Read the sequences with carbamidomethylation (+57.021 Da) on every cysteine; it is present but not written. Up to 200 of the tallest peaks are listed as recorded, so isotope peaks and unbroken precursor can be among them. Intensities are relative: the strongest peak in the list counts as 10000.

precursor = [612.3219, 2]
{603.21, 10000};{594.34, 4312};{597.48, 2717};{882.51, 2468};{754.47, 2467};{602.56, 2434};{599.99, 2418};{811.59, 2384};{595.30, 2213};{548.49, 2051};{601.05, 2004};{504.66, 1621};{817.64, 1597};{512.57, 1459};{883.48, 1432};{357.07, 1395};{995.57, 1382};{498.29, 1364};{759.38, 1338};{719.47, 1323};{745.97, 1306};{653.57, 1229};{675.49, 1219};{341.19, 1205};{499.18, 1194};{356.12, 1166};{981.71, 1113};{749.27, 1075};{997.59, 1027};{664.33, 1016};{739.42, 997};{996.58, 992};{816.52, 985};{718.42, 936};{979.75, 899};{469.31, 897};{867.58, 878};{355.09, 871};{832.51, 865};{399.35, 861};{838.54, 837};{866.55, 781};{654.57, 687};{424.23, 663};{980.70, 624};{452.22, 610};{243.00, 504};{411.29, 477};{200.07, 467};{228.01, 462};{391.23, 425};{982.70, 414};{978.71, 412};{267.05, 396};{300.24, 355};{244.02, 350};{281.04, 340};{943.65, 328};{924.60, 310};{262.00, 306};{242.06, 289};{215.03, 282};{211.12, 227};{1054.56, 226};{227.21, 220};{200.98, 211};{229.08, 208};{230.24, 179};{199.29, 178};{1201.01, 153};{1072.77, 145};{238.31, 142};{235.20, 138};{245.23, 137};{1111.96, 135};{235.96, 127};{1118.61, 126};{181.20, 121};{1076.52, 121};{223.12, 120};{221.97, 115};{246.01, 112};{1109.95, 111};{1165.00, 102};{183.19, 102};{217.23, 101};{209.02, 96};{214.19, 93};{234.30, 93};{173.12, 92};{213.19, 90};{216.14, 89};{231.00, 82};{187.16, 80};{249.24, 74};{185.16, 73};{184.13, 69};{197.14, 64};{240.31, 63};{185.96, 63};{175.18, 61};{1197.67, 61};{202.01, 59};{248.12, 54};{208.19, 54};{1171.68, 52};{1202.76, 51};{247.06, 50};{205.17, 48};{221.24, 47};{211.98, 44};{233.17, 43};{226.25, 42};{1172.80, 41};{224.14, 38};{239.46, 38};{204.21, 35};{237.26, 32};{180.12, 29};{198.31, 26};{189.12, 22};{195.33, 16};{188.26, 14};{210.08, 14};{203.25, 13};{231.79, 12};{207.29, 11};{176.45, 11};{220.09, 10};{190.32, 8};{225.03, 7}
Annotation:
- 215.03: a2
- 243.00: b2
- 357.07: b3
- 391.23: y3
- 718.42: b6
- 867.58: y7
- 981.71: y8
- 982.70: y8 iso1
Sequence: IENYTPDLPR(+6.02) - high, 95%
Molecular formula: C48[13C]6H84N14O18; Calculated monoisotopic mass: 1222.6289 Da; Bond coverage: 4 of 9; Protein match: Interstitial collagenase (MMP1, P03956); Taxon: Homo sapiens

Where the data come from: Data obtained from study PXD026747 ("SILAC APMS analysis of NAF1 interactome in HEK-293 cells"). Sample species: Homo sapiens. Experimental condition: strain: Flp-In T-REx 293; material: cells; time: 3 h induction. Protease: trypsin. Acquired on LTQ Orbitrap Elite. MS2 resolution: low (0.5 m/z tolerance).